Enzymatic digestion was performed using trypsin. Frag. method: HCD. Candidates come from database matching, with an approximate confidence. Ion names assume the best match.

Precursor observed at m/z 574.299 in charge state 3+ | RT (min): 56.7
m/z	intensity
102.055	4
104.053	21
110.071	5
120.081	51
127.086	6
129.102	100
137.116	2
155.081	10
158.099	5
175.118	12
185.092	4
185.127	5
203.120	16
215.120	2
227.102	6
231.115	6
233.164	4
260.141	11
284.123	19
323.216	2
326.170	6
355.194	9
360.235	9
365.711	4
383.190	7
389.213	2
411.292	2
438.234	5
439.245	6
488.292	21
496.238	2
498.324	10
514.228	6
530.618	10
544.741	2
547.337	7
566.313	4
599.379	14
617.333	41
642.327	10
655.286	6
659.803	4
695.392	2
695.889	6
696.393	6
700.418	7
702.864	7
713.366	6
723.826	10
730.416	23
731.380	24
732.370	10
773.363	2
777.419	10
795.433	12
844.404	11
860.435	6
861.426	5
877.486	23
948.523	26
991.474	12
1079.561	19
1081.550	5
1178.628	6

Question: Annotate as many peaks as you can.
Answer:
mz,ion
175.118,y1
360.235,y3
488.292,y4
617.333,y5
730.416,y6
365.711,y6(2+)
877.486,y7
439.245,y7(2+)
948.523,y8
1079.561,y9
1178.628,y10
702.864,y12(2+)
731.380,y13(2+)
795.433,y14(2+)
530.618,y14(3+)
260.141,b2
642.327,b6
773.363,b7
844.404,b8
991.474,b9
496.238,b9(2+)
127.086,int. GP-28
155.081,int. GP
203.120,int. VM-28
227.102,int. PE
231.115,int. VM
284.123,int. GPE
326.170,int. PEV
383.190,int. GPEV
102.055,imm(E)
104.053,imm(M)
120.081,imm(F)

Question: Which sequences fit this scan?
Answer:
  MKGPEVMAFIEQGKR, 0.99